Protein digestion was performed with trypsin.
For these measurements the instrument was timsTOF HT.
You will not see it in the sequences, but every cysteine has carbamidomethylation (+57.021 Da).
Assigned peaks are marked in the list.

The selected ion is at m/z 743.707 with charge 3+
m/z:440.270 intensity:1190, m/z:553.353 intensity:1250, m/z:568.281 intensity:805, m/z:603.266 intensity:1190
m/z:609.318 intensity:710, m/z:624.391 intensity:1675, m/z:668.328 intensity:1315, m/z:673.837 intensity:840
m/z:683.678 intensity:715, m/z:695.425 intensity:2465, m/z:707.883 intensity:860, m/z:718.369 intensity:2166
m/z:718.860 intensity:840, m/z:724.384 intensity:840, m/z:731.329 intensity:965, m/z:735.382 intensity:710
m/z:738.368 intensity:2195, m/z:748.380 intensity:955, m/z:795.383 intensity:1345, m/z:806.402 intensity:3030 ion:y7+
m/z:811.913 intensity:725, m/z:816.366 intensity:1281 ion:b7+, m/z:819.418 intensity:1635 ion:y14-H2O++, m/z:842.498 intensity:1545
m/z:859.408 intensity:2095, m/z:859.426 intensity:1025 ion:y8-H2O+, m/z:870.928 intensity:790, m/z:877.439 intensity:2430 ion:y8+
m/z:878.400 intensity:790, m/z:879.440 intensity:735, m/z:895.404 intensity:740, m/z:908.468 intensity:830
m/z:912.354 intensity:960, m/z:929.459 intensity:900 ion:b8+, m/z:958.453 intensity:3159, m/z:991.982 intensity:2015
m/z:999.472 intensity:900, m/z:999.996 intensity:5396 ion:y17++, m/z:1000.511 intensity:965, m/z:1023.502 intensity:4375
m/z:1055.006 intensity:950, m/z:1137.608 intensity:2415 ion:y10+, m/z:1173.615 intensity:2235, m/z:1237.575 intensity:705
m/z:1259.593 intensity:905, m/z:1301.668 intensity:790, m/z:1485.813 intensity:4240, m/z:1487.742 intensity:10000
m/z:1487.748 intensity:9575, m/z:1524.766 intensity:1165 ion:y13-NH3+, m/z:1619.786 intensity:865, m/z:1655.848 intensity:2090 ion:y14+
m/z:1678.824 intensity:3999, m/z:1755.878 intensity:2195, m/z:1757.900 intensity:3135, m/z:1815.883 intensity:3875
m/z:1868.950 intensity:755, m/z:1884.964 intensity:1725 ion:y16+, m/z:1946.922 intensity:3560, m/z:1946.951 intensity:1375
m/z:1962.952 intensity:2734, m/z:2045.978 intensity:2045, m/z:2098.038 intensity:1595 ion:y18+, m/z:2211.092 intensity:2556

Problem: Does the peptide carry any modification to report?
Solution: No, nothing to report.

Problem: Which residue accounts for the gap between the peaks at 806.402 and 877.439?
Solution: Observed 71.037, residue mass 71.037, matched to alanine (A).

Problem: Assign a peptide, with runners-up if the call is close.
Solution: MVNQTNQLYIFASSDKNQK
Reliability: 99%

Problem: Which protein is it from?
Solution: Molecular chaperone GroES (D1632_00595, A0A3M7LG16), residues 113 to 131.

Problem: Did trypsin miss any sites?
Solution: 1 left uncut: after K16.

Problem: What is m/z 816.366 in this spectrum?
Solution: m/z 816.366 is due to b7+, that is, the first 7 residues (MVNQTNQ), charge 1+.

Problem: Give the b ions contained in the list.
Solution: b7 and b8.